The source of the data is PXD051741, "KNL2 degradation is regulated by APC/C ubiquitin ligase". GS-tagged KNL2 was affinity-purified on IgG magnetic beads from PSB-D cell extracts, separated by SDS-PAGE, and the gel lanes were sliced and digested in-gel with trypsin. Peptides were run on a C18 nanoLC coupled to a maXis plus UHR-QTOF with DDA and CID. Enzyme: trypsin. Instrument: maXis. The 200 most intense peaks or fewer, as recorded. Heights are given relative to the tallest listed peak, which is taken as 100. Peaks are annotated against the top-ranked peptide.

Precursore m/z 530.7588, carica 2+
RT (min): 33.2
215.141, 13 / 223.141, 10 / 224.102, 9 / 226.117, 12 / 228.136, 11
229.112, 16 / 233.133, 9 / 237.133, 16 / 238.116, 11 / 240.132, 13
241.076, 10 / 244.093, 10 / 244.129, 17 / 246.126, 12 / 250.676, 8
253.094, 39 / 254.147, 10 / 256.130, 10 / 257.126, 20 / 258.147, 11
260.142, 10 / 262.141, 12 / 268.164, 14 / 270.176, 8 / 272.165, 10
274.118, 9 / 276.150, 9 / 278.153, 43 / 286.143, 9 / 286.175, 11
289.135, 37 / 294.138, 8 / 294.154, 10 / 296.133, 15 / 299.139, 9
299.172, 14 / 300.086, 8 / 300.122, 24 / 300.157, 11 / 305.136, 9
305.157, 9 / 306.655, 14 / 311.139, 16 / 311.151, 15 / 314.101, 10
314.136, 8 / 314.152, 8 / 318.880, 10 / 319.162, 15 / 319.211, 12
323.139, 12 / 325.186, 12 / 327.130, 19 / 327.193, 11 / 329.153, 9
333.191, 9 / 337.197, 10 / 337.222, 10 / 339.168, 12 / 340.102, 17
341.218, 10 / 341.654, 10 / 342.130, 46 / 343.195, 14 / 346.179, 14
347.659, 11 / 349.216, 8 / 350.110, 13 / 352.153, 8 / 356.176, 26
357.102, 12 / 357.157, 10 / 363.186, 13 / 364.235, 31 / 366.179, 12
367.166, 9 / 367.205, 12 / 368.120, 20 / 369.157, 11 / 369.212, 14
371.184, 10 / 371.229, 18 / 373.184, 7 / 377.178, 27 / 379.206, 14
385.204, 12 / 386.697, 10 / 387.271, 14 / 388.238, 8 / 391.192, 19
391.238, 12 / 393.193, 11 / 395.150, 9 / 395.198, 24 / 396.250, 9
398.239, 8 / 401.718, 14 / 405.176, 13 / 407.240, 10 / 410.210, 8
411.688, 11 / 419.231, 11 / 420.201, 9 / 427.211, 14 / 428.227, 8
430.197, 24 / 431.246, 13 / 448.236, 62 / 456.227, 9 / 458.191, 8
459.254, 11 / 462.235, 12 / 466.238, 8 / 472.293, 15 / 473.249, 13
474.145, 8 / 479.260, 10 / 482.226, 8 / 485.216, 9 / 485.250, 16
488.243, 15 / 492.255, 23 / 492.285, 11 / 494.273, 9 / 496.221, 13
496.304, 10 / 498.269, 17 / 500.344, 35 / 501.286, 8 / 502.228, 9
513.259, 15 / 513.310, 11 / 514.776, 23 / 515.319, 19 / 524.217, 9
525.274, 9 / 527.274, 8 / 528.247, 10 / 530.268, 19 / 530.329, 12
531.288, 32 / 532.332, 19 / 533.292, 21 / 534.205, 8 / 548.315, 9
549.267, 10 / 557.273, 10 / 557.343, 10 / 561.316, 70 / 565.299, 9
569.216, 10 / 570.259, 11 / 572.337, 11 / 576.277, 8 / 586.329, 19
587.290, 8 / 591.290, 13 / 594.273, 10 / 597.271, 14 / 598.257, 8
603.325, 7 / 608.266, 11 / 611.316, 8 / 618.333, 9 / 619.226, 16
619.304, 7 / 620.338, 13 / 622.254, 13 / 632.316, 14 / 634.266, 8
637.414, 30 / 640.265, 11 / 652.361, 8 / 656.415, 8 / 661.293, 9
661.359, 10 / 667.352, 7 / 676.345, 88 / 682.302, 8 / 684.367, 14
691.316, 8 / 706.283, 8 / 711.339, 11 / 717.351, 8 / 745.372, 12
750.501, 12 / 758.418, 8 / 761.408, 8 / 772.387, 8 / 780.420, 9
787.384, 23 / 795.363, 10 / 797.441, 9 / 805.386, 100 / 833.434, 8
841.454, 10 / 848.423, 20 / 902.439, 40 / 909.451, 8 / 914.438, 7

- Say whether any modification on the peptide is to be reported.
  No reportable modification.

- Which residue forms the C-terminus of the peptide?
  Arginine (R)

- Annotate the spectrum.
  805.386 (y7), 676.345 (y6), 561.316 (y5), 448.236 (y4), 342.130 (internal PED), 902.439 (y8), 289.135 (y2-NH3), 228.136 (a3), 300.157 (internal DIA), 238.116 (b3-H2O), 256.130 (b3), 314.136 (internal SPE)

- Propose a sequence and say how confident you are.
  ASPEDIAAMR
Match probability: 0.99
Could also be: none found